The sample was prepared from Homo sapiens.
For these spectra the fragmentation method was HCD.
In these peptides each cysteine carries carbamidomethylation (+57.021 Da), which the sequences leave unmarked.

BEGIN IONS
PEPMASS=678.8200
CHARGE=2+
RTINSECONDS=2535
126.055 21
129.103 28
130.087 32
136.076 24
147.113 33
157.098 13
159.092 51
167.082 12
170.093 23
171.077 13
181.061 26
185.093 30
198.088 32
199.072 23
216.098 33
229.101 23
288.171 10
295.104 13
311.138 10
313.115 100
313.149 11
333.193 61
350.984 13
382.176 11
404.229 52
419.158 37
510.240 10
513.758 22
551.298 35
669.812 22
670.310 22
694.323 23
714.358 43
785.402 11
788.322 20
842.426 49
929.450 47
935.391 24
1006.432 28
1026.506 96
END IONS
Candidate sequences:
  QSDPSGAYFAWK: 90%
Mods: none
Calculated monoisotopic mass: 1355.6146 Da
Error: +8.0 ppm
Matched intensity: 82%
Backbone bonds with an ion: 10 of 11
Protein match: Proteasome subunit alpha type-2 (PSMA2, P25787)
Residues: 148-159
Protein's organism: Homo sapiens
Residues the ladder does not order: Q1-S2
Labelled peaks: 147.113 y1, 333.193 y2, 404.229 y3, 551.298 y4, 714.358 y5, 785.402 y6, 842.426 y7, 929.450 y8, 1026.506 y9, 513.758 y9(2+), 216.098 b2, 129.103 y1-H2O, 130.087 y1-NH3, 198.088 b2-H2O, 199.072 b2-NH3, 313.115 b3-H2O, 788.322 b8-H2O, 935.391 b9-H2O, 1006.432 b10-H2O, 669.812 precursor-H2O(2+), 670.310 precursor-NH3(2+), 157.098 internal PS-CO, 167.082 internal PS-H2O, 185.093 internal PS, 311.138 internal YF, 313.149 internal PSGA, 382.176 internal AYF, 136.076 imm Y, 159.092 imm W